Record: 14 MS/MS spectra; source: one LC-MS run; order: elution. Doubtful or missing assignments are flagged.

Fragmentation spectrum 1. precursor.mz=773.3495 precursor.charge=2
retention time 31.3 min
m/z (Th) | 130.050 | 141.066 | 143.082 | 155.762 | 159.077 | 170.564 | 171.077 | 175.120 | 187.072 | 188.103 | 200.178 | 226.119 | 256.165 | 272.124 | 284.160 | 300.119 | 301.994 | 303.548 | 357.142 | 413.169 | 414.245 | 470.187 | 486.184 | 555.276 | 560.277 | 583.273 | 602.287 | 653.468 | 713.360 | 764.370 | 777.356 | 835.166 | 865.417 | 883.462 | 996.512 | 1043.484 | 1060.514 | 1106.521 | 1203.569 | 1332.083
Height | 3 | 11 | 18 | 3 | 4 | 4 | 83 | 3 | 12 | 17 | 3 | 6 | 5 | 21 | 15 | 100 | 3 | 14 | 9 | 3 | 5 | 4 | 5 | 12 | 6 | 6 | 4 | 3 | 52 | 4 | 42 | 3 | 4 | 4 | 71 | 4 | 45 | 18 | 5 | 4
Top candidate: GEP(ox)GEP(ox)GLP(ox)GEVGM(ox)R (40%) or another sequence or form (60%)
Assignments:
  159.077 a2
  175.120 y1
  187.072 b2
  272.124 a3
  284.160 int(P(ox)GL)
  300.119 b3
  357.142 b4
  413.169 int(P(ox)GEP(ox))
  414.245 y4-CH4SO
  470.187 int(P(ox)GEP(ox)G)
  486.184 b5
  583.273 int(P(ox)GEP(ox)GL)
  713.360 y7-CH4SO
  777.356 y7
  883.462 y9-CH4SO
  996.512 y10-CH4SO
  1043.484 y10-NH3
  1060.514 y10

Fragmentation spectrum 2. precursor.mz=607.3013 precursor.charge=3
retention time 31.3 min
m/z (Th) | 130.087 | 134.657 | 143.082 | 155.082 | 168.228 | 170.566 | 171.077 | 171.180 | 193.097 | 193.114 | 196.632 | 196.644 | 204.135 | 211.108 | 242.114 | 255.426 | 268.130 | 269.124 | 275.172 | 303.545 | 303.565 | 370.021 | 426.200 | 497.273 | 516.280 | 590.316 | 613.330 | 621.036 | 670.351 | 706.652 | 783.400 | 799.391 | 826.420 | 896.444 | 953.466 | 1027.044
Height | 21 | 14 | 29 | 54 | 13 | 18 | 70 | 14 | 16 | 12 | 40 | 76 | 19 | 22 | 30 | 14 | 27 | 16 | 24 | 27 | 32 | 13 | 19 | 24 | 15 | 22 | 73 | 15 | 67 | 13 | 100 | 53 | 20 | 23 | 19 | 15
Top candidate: TGPP(ox)GPSGISGP(ox)P(ox)GPP(ox)GAAGK (35%) or another sequence or form (65%)
Assignments:
  130.087 y1-NH3
  204.135 y2
  242.114 int(GPS)
  268.130 int(GPP(ox))
  275.172 y3
  426.200 b5
  516.280 y6
  613.330 y7
  670.351 y8
  783.400 y9
  896.444 y10
  953.466 y11

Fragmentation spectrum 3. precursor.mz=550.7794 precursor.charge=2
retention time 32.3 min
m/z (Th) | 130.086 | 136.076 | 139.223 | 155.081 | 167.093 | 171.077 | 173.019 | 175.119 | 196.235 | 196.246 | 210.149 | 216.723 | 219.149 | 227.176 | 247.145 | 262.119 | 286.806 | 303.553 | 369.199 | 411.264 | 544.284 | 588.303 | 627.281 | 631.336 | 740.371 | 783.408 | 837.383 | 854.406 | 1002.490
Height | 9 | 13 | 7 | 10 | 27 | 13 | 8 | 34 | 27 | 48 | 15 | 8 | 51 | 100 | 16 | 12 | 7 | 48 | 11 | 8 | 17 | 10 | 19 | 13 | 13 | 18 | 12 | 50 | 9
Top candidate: VFNLEEH(cam)R (75%) or another sequence or form (25%)
Assignments:
  175.119 y1
  219.149 a2
  247.145 b2
  369.199 y2
  627.281 y4
  740.371 y5
  837.383 y6-NH3
  854.406 y6

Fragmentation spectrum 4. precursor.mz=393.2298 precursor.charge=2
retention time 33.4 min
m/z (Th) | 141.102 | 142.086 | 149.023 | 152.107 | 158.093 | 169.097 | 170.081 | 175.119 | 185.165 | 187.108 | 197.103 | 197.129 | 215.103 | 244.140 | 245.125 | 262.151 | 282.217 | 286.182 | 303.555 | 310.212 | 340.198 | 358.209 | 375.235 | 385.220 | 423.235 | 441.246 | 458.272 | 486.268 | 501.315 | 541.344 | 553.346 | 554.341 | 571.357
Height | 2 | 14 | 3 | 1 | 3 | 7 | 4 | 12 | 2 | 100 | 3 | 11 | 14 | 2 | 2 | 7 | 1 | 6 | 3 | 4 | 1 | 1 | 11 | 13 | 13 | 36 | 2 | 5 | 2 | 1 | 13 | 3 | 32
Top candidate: DVLP(ox)GLR (30%) or another sequence or form (70%)
Assignments:
  158.093 y1-NH3
  175.119 y1
  187.108 a2
  215.103 b2
  286.182 y5++
  441.246 y4-NH3
  458.272 y4
  571.357 y5

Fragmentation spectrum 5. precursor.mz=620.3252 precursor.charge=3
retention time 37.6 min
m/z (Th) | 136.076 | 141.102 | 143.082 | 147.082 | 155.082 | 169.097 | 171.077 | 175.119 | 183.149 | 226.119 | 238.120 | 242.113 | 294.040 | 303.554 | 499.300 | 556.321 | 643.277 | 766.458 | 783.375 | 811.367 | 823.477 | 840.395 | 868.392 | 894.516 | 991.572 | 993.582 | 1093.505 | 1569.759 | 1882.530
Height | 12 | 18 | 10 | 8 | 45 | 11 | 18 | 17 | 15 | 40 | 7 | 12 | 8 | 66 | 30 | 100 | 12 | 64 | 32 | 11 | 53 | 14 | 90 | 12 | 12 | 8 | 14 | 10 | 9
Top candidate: GDRGEAGPAGPAGPIGPVGAR (90%)
Mods: none | Mass error: +5.0 ppm | Protein match: Collagen type I alpha 1 chain (COL1A1, A0A9L0RB71) | Residues the ladder does not order: G1-G7, P8-A9, P14-I15, P17-A20
Assignments:
  141.102 int(PA-CO)
  155.082 int(GP)
  169.097 int(PA)
  175.119 y1
  226.119 int(AGP)
  499.300 y5
  556.321 y6
  643.277 b7
  766.458 y8
  783.375 a9
  811.367 b9
  823.477 y9
  840.395 a10
  868.392 b10
  894.516 y10
  991.572 y11
  1093.505 b13

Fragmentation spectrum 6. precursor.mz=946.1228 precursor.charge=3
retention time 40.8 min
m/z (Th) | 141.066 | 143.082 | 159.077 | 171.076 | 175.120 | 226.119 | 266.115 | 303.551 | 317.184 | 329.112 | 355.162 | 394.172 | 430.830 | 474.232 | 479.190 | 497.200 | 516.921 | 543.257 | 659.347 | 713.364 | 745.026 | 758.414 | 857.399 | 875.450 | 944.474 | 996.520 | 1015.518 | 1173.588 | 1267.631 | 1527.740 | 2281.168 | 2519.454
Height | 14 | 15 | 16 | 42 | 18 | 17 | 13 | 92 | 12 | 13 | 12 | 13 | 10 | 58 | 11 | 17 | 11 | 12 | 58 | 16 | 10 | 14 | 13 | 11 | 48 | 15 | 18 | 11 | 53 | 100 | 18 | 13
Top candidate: GEQGPAGPP(ox)GFQGLP(ox)GP(ox)AGTAGEVGKP(ox)GER (35%) or another sequence or form (65%)
Assignments:
  143.082 int(P(ox)G-CO)
  159.077 a2
  171.076 int(P(ox)G)
  175.120 y1
  226.119 int(GPA)
  355.162 int(P(ox)GP(ox)A)
  474.232 y4
  543.257 int(PP(ox)GFQ)
  659.347 y6
  758.414 y7
  944.474 y9
  1015.518 y10
  1173.588 y12
  1527.740 y16

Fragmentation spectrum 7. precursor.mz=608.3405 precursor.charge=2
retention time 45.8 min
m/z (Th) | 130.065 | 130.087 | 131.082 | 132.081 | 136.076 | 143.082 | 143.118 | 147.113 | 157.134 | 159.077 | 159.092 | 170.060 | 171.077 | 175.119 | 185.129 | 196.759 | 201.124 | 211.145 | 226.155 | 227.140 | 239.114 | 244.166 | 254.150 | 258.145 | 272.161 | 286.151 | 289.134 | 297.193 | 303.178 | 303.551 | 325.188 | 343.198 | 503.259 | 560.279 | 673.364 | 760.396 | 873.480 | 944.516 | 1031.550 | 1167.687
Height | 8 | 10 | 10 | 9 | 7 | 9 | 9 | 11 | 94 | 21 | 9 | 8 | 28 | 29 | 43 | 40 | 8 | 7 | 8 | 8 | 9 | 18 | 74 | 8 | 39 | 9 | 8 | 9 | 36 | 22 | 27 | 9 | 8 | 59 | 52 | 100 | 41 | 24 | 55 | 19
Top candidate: ALSALSLGAEQR (99%)
Mods: none | Mass error: +3.7 ppm | Residues the ladder does not order: A1-L2, A9-E10
Assignments:
  131.082 int(SA-CO)
  157.134 a2
  159.077 int(SA)
  175.119 y1
  185.129 b2
  201.124 int(LS)
  244.166 a3
  254.150 b3-H2O
  258.145 int(SLG)
  272.161 b3
  286.151 y2-NH3
  303.178 y2
  325.188 b4-H2O
  343.198 b4
  503.259 y4
  560.279 y5
  673.364 y6
  760.396 y7
  873.480 y8
  944.516 y9
  1031.550 y10

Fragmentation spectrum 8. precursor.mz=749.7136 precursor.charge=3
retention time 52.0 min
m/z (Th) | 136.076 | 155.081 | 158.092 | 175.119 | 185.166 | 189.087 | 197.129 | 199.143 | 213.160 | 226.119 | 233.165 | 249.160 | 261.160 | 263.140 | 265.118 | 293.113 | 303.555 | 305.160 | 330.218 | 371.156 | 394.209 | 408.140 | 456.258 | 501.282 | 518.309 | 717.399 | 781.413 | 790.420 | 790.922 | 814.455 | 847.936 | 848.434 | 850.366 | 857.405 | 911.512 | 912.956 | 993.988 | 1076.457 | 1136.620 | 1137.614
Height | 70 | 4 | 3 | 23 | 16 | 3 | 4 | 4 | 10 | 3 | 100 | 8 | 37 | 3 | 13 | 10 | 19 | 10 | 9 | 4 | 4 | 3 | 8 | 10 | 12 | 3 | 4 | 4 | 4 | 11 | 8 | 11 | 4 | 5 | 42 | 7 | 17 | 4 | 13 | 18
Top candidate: FLYEDQ(deam)TGRPQPPAQPVFR (50%) or FLYEDQTGRPQ(deam)PPAQPVFR (45%)
Protein match: Collagen alpha-2(XI) chain (COL11A2, A0A9L0SVZ6)
Assignments under the best match:
  136.076 imm Y
  158.092 y1-NH3
  175.119 y1
  197.129 int(PV)
  226.119 int(PQ)
  233.165 a2
  261.160 b2
  265.118 int(YE-CO)
  293.113 int(YE)
  305.160 y2-NH3
  394.209 int(QPPA)
  408.140 int(YED)
  456.258 y8++
  501.282 y4-NH3
  518.309 y4
  717.399 y6
  781.413 y14-H2O++
  790.420 y14++
  790.922 y14++ iso1
  814.455 y7
  847.936 y15++
  848.434 y15++ iso1
  911.512 y8
  993.988 y17++
  1136.620 y10

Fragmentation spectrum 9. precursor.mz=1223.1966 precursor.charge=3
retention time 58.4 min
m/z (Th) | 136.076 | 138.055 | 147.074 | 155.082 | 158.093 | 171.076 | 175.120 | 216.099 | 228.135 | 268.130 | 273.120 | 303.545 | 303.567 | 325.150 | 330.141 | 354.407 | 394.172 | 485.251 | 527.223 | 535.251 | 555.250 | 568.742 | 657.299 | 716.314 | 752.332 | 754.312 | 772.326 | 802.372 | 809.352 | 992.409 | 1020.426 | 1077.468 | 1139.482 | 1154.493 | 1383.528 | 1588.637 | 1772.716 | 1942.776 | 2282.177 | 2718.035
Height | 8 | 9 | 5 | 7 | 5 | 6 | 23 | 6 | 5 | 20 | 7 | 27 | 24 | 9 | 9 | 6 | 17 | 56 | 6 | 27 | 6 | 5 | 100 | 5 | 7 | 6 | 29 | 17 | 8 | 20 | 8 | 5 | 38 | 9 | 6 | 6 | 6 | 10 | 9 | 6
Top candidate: GSQGSQGPAGP(ox)PGP(ox)P(ox)GPPGPP(ox)GPSGGGYDFGYDGDFYR (15%) or GSQGSQGPAGP(ox)PGP(ox)PGPP(ox)GPP(ox)GPSGGGYDFGYDGDFYR (15%) or GSQGSQGPAGP(ox)P(ox)GP(ox)PGPPGPP(ox)GPSGGGYDFGYDGDFYR (5%) or another sequence or form (65%)
Assignments under the best match:
  136.076 imm Y
  155.082 int(GP)
  158.093 y1-NH3
  171.076 int(GP(ox))
  175.120 y1
  216.099 int(SQ)
  268.130 int(GP(ox)P)
  273.120 b3
  325.150 int(GP(ox)PG)
  330.141 b4
  485.251 y3
  527.223 b6-H2O
  535.251 int(PGP(ox)P(ox)GP)
  657.299 y5
  752.332 b9-H2O
  754.312 y6-H2O
  772.326 y6
  809.352 b10-H2O
  992.409 y8
  1020.426 y19++
  1077.468 b13-NH3
  1139.482 y9
  1588.637 y14
  1772.716 y16
  1942.776 y18

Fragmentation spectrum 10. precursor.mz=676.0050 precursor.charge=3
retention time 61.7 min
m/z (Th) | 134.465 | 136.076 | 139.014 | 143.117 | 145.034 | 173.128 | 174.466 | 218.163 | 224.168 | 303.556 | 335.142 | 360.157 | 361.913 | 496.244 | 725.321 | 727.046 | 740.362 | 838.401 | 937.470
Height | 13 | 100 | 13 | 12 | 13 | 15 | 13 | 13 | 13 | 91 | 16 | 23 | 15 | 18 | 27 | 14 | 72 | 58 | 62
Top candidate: SASLHGGDLVVSYPFDFSK (90%)
Mods: none | Mass error: +4.3 ppm | Protein match: Carboxypeptidase Z (CPZ, A0A9L0SDZ5) | Residues the ladder does not order: S1-H5, G6-D8, V11-Y13, P14-K19
Assignments:
  136.076 imm Y
  360.157 int(PFD)
  496.244 b5
  725.321 b8
  740.362 y6
  838.401 b9
  937.470 b10

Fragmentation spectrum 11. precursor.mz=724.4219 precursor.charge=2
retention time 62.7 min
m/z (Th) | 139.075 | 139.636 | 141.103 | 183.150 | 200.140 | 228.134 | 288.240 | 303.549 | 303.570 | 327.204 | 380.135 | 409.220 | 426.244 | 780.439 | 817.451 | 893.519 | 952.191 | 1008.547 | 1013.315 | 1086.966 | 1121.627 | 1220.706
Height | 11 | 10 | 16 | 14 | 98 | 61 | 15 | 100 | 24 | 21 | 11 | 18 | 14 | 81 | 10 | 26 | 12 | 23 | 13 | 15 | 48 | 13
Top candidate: NIVLDLPSAVPGPR (90%)
Mods: none | Mass error: +6.8 ppm | Protein match: Sulfhydryl oxidase (QSOX1, A0A9L0S1K0) | Residues the ladder does not order: N1-I2, P7-V10, P11-R14
Assignments:
  200.140 a2
  228.134 b2
  327.204 b3
  409.220 y4-NH3
  426.244 y4
  780.439 y8
  893.519 y9
  1008.547 y10
  1121.627 y11
  1220.706 y12

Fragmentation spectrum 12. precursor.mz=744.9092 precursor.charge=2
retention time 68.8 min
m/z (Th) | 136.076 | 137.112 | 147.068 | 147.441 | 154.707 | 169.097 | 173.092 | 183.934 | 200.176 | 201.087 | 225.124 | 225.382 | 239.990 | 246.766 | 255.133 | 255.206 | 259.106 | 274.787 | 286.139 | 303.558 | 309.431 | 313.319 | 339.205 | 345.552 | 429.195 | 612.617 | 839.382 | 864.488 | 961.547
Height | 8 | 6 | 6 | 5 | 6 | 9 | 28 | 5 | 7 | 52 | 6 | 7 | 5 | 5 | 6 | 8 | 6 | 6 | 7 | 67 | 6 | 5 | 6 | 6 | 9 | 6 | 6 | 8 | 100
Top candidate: AELDVPIQSIFTR (80%) or another sequence or form (20%)
Assignments:
  173.092 a2
  201.087 b2
  339.205 int(PIQ)
  429.195 b4
  864.488 y7
  961.547 y8

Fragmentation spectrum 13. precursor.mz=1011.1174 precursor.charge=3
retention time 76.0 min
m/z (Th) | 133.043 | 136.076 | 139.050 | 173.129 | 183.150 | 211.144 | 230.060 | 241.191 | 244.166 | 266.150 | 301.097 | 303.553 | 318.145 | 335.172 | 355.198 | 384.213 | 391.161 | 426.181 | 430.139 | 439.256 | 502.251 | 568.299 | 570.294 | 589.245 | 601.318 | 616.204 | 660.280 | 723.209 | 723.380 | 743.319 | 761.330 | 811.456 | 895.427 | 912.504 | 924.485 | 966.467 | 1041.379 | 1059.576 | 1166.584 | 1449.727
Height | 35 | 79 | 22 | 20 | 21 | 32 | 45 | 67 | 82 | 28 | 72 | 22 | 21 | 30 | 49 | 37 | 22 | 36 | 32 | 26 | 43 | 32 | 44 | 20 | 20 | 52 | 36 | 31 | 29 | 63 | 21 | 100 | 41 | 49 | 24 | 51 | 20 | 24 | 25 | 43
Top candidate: no peptide assigned

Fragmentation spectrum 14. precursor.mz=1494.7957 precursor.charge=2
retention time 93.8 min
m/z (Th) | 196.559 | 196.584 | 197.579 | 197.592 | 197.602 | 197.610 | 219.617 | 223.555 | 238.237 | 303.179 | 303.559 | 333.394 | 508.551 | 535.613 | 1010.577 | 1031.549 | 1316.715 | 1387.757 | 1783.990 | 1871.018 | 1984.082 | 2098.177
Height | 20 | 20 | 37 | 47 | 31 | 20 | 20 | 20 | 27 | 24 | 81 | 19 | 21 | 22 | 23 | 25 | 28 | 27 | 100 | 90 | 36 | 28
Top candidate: SSM(ox)SPTANVLLSPLSVATALSALSLGAEQR via the M+1 peak (40%) or SSMSP(ox)TANVLLSPLSVATALSALSLGAEQR via the M+1 peak (20%) or another sequence or form (40%)
Assignments under the best match:
  303.179 y2
  1031.549 y10
  1316.715 y13
  1387.757 y14
  1783.990 y18
  1871.018 y19
  1984.082 y20

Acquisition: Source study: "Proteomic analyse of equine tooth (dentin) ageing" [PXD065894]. Origin (species): Equus caballus. Sample details: material: dentin. Digest: trypsin. Measurements were performed with Q Exactive HF as the instrument.